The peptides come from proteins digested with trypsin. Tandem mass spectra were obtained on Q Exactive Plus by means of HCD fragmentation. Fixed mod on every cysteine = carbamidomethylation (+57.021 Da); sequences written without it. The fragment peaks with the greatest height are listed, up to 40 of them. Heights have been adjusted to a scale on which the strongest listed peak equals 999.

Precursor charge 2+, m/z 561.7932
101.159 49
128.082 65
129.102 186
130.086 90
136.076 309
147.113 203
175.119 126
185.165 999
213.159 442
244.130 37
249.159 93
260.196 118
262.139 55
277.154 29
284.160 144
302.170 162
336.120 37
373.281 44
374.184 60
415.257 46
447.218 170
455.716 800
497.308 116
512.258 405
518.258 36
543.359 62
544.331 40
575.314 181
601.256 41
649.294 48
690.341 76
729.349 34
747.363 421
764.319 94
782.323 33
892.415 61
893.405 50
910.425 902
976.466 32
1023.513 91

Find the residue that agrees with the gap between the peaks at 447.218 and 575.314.
gap=128.096; residue=lysine (K); residue mass=128.095

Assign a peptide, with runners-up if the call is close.
1. VLYGDKGQDK 0.99

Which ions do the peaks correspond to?
147.113 → y1
262.139 → y2
447.218 → y4
575.314 → y5
690.341 → y6
747.363 → y7
374.184 → y7 2+
910.425 → y8
455.716 → y8 2+
1023.513 → y9
512.258 → y9 2+
213.159 → b2
976.466 → b9
129.102 → y1-H2O
130.086 → y1-NH3
244.130 → y2-H2O
729.349 → y7-H2O
892.415 → y8-H2O
893.405 → y8-NH3
185.165 → a2
249.159 → internal LY-CO
277.154 → internal LY
336.120 → internal YGD
136.076 → immonium Y

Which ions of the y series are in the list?
y1, y2, y4, y5, y6, y7, y8 and y9.

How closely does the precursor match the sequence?
Against the calculated m/z of 561.7931, the error is +0.1 ppm.

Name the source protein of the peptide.
ATP-dependent Clp protease proteolytic subunit (AXG93_3016s1370, A0A176WDB7), residues 300 to 309; it is shared, with other genes numbering 1.

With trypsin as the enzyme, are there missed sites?
Total missed: 1 (after K6).